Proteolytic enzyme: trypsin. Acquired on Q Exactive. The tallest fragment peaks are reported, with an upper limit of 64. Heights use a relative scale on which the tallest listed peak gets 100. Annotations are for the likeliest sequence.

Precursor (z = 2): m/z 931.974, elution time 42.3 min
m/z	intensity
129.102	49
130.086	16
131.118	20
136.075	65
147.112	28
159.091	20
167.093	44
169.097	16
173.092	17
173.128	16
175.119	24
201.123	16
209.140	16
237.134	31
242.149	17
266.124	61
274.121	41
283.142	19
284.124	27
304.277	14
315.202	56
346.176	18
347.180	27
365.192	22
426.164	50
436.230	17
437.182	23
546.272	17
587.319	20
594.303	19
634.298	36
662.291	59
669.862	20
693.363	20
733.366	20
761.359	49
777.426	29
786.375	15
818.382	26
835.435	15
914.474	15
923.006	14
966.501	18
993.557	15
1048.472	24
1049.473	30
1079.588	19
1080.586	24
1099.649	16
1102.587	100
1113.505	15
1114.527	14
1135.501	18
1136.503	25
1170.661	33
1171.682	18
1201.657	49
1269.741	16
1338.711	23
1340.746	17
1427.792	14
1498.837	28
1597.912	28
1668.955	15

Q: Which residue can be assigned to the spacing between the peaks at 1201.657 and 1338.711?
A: Peak-to-peak difference 137.054; matches histidine (H), residue mass 137.059.

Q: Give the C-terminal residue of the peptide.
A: K (lysine).

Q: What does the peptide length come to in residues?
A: 18 amino acid residues.

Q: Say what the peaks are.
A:
y12: 1102.587
immonium Y: 136.075
b5: 662.291
y3: 315.202
b3: 426.164
y1-18: 129.102
y13: 1201.657
b6: 761.359
a5: 634.298
y1: 147.112
b7: 818.382
y14: 1338.711
y7: 587.319
y14^2: 669.862
a6: 733.366
a2: 283.142
PTF internal: 346.176
y2-17: 201.123
y1-17: 130.086
y9: 835.435
y10-18: 914.474

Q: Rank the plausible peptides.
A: YFDVHVGLPTFGGSAPAK - high, 99%

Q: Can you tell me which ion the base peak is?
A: That peak, m/z 1102.587, is y12: the last 12 residues (GLPTFGGSAPAK), charge 1+.

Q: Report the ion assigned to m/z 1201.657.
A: m/z 1201.657 = y13; the last 13 residues (VGLPTFGGSAPAK), charge 1+.